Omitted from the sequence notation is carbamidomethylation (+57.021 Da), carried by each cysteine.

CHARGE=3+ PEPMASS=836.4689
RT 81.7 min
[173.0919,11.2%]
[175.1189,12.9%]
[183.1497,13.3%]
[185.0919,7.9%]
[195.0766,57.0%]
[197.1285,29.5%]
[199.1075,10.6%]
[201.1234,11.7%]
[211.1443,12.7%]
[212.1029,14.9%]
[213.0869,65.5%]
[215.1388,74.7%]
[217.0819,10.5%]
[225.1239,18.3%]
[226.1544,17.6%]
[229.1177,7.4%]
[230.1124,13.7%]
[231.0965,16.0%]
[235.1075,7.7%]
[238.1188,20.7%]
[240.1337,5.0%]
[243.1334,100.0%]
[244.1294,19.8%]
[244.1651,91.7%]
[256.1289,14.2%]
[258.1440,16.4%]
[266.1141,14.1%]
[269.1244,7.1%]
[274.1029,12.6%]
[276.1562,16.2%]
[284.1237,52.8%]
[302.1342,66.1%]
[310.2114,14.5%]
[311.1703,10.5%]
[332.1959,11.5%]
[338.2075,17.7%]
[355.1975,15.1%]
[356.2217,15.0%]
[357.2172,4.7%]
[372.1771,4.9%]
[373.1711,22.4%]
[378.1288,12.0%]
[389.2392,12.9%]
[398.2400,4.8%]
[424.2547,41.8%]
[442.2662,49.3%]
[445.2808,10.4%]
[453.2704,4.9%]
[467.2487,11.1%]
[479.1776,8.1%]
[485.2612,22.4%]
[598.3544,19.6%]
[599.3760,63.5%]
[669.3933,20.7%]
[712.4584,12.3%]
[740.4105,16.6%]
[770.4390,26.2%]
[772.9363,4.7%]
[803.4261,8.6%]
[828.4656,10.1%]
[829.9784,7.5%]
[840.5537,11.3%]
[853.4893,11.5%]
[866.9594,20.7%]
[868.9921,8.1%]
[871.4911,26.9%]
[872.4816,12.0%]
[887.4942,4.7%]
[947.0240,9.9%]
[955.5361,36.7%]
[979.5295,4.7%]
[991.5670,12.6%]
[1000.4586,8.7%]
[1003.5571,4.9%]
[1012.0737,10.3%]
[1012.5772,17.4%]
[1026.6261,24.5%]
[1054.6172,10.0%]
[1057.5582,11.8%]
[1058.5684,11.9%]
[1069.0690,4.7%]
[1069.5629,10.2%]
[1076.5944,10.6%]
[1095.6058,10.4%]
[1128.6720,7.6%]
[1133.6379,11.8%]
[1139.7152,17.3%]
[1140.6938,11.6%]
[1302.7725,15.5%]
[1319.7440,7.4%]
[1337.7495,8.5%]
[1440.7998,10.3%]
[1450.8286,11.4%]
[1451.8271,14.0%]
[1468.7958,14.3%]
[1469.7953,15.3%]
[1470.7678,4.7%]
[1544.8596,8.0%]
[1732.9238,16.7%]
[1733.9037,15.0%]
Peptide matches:
1. ELIELPLRFPELWTTAGVPTPK (very high, 99%)
Molecular formula: C119H187N27O32 | Calculated mass: 2506.3835 Da | From protein: AAA+ ATPase domain-containing protein (PHATRDRAFT_41850, B7FUQ8) | Protein's organism: Phaeodactylum tricornutum | Measured neutral mass: 2506.385 Da | Order not shown by the fragments: E1-L2, P6-E11, G17-V18, P19-T20, P21-K22
Labelled peaks:
mz,ion
212.1029,internal-TAG-H2O
215.1388,a2
225.1239,b2-H2O
226.1544,y2-H2O
230.1124,internal-TAG
243.1334,b2
244.1651,y2
338.2075,b3-H2O
355.1975,internal-GVPT
356.2217,b3
424.2547,y4-H2O
442.2662,y4
453.2704,internal-IELP
467.2487,b4-H2O
485.2612,b4
598.3544,b5
669.3933,y7
740.4105,internal-PLRFPE
770.4390,y8
853.4893,y9-H2O
871.4911,y9
947.0240,b16-NH3^2+
955.5361,b16^2+
1003.5571,y18-NH3^2+
1012.0737,y18^2+
1012.5772,y18^2+ iso1
1057.5582,y10
1058.5684,y10 iso1
1076.5944,y19^2+
1319.7440,b11-H2O
1337.7495,b11
1450.8286,b12
1451.8271,b12 iso1

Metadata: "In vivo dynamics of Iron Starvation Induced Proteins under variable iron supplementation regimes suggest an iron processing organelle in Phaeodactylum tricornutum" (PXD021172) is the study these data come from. The sample derives from Phaeodactylum tricornutum. Experimental condition: material: cells. Proteins were subjected to digestion with trypsin. Instrument = Q Exactive Plus.